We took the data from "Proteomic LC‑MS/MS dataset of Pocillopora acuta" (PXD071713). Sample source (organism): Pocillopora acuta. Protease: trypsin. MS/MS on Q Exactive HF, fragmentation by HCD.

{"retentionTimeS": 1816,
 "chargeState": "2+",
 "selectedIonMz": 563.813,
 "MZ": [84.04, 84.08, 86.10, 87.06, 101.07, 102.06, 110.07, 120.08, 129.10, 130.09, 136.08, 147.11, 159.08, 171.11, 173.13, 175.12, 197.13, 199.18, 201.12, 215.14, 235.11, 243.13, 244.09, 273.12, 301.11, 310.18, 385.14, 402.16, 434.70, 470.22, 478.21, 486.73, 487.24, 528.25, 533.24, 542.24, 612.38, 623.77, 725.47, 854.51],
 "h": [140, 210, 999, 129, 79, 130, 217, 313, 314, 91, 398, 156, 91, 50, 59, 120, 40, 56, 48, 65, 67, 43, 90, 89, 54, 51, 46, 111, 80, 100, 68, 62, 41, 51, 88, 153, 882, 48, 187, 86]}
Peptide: TGNELPINLR
Assignment confidence: near certain
Mods: none
Molecular formula: C48H83N15O16
Theoretical neutral mass: 1125.6142 Da
Bond coverage: 5 of 9
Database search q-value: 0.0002
Precursor neutral mass: 1125.611 Da
Assigned peaks: L/I immonium = 86.10, y5+ = 612.38, y6+ = 725.47, E-H2O immonium = 84.04, E immonium = 102.06, N immonium = 87.06, y1+ = 175.12, b4+ = 402.16, b2+ = 159.08, int(NE) = 244.09, b3+ = 273.12, y7+ = 854.51, int(EL-CO) = 215.14, int(GNE) = 301.11, b4-NH3+ = 385.14, int(EL) = 243.13